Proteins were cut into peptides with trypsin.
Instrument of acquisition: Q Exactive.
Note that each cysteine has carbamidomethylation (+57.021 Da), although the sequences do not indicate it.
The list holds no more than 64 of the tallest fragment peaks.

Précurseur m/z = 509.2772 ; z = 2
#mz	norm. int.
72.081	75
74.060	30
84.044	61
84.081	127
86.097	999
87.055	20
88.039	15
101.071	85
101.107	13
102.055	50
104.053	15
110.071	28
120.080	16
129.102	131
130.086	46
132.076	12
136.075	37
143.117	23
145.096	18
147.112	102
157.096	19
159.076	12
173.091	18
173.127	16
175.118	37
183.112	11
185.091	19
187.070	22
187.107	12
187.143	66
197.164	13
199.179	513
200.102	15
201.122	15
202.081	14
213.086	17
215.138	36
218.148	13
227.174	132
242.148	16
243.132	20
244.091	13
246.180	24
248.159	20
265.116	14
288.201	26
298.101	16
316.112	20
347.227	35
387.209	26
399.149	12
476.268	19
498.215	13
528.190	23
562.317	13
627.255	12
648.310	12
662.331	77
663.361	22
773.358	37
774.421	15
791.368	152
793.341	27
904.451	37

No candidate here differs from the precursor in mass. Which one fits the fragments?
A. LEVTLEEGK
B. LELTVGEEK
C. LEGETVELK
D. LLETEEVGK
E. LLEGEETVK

E (LLEGEETVK). A count of matched b and y ions gives 3 for A, 4 for B, 3 for C, 5 for D and 8 for E.

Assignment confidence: almost certain, 99%
Assigned peaks: y1+ = 147.112; y2+ = 246.180; y3+ = 347.227; y4+ = 476.268; y6+ = 662.331; y7+ = 791.368; y8+ = 904.451; b2+ = 227.174; y1-H2O+ = 129.102; y1-NH3+ = 130.086; y7-H2O+ = 773.358; a2+ = 199.179; int(EG-CO) = 159.076; int(TV-CO) = 173.127; int(TV-H2O) = 183.112; int(EG) = 187.070; int(TV) = 201.122; int(LE-CO) = 215.138; int(LE) = 243.132; int(EGE-H2O) = 298.101; int(EGE) = 316.112; imm. V = 72.081; imm. T = 74.060; imm. E-H2O = 84.044; imm. K-NH3 = 84.081; imm. L/I = 86.097; imm. K = 101.107; imm. E = 102.055